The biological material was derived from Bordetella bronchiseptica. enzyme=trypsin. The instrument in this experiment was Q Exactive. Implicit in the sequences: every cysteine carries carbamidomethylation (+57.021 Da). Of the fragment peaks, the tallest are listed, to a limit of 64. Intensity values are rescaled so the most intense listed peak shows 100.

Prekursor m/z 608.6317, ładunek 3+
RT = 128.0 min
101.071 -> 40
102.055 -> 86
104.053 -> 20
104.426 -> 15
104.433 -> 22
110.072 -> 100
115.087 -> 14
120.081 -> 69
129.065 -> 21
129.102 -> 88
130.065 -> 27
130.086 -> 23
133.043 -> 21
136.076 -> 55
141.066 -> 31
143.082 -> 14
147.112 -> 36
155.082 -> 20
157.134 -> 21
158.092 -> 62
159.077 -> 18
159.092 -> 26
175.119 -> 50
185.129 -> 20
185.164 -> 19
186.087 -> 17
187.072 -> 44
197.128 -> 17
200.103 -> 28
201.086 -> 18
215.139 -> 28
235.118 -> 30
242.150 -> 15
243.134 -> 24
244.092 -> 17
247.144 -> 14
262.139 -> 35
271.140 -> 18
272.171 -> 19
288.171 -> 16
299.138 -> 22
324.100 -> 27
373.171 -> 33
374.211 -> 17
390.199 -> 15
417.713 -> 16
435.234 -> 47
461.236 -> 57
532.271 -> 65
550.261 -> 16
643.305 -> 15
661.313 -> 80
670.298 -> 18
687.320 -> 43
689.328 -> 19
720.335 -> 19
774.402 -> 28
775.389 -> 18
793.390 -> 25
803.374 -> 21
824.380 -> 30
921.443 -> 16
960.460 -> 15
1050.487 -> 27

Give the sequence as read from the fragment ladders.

Precursor m/z 608.6317, charge 3+, neutral mass 1822.873 Da.

The y series goes from the C-terminus, and its starting value is water plus a proton (19.018):
y1 147.112: +128.094 = K
y2 262.139: +115.027 = D
y3 390.199: +128.060 = Q
y4 461.236: +71.037 = A
y5 532.271: +71.035 = A
y6 661.313: +129.042 = E
y7 774.402: +113.089 = L/I
y9 960.460: +186.058 = a mass that would fit A + D, or E + G
Spacing between the final y ion and MH+: 863.42 = unidentified residues

The b ions, taken from the N-terminus, build up from a proton (1.007):
b ion 793.390: +792.383 = unidentified residues
b ion 921.443: +128.053 = a mass that would fit Q, or A + G
b ion 1050.487: +129.044 = E

Between the cleavages of b 793.390 and y 960.460, by the precursor mass: 71.04 = A
Between the cleavages of b 921.443 and y 960.460, by the precursor mass: 57.02 = G

From these steps alone: [792.383]AGELEAAQDK. Leu and Ile weigh the same, so both are written L.

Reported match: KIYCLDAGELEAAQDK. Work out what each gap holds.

792.383: KIYC(+57.02)LD, 792.384 by calculation
Its calculated mass is 1822.877 Da, and the precursor gives 1822.873.

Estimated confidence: 0.99
Peak assignments: y1 = 147.112, y2 = 262.139, y3 = 390.199, y4 = 461.236, y5 = 532.271, y6 = 661.313, y7 = 774.402, y9 = 960.460, b6 = 793.390, b8 = 921.443, b9 = 1050.487, y1-H2O = 129.102, y1-NH3 = 130.086, y3-NH3 = 373.171, y6-H2O = 643.305, int DAG = 244.092, int AAQ = 271.140, Imm-Q = 101.071, Imm-E = 102.055, Imm-C(cam) = 133.043, Imm-Y = 136.076
Probably co-isolated: NAPHTAQM(+15.99)LLAEEWHHDYPR, charge 4, m/z 608.78; its peaks: y1 = 175.119, b2 = 186.087, y2 = 272.171, y3 = 435.234, y4 = 550.261, y5 = 687.320, y6 = 824.380